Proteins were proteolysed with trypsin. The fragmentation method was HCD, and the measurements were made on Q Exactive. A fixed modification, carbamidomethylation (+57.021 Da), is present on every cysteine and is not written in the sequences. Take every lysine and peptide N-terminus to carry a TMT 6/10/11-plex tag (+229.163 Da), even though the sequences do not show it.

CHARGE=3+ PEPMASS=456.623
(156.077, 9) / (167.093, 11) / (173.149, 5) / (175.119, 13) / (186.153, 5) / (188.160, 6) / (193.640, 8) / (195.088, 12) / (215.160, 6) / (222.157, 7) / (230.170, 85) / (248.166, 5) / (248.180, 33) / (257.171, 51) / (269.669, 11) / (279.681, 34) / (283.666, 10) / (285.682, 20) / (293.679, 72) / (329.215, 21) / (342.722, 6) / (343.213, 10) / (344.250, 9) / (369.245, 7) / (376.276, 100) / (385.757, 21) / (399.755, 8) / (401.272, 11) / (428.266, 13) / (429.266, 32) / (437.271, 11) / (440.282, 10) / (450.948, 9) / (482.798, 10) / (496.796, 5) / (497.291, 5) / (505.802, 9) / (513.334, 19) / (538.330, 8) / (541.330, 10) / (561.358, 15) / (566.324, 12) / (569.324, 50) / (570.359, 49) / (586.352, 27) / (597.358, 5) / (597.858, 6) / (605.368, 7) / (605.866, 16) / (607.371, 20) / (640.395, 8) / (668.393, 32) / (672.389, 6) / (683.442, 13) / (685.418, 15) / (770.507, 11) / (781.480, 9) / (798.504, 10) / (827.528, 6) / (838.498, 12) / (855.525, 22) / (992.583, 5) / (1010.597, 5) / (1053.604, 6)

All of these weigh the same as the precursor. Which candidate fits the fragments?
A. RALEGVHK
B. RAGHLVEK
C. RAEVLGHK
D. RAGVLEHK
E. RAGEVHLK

C: RAEVLGHK.

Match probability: 99%
Peak identities: 376.276 -> y1, 513.334 -> y2, 257.171 -> y2^2, 570.359 -> y3, 285.682 -> y3^2, 683.442 -> y4, 193.640 -> b1^2, 586.352 -> b3, 293.679 -> b3^2, 685.418 -> b4, 343.213 -> b4^2, 798.504 -> b5, 399.755 -> b5^2, 855.525 -> b6, 428.266 -> b6^2, 992.583 -> b7, 496.796 -> b7^2, 440.282 -> b2-NH3, 569.324 -> b3-NH3, 668.393 -> b4-NH3, 781.480 -> b5-NH3, 838.498 -> b6-NH3, 770.507 -> a5, 827.528 -> a6, 450.948 -> parent-NH3^3, 167.093 -> int(GH-CO), 195.088 -> int(GH), 230.170 -> intact tag
Looks chimeric with: AGAHLQGGAK/3 at m/z 456.61, with 429.266 -> b3, 561.358 -> y4, 566.324 -> b4, 1010.597 -> y8